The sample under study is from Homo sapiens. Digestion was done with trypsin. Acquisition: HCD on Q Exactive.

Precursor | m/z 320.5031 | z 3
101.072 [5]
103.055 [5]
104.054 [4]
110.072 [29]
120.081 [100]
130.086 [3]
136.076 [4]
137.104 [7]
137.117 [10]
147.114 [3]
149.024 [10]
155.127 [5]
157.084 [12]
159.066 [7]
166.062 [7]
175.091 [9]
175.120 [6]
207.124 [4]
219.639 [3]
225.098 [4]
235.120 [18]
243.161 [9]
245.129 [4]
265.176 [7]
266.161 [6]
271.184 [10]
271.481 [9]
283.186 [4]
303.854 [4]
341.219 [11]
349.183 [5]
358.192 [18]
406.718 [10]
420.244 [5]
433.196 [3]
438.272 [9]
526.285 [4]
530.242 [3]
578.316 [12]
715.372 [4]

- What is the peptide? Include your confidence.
  * FPHSAHQK(+8.01) - confident, 99%

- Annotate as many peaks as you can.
  155.127  y1
283.186  y2
420.244  y3
578.316  y5
715.372  y6
358.192  y6^2+
406.718  y7^2+
271.481  y7^3+
245.129  b2
137.117  y1-18
265.176  y2-18
266.161  y2-17
349.183  y6-18^2+
207.124  internal PH-28
225.098  internal HS
235.120  internal PH
433.196  internal HSAH
101.072  imm(Q)
110.072  imm(H)
120.081  imm(F)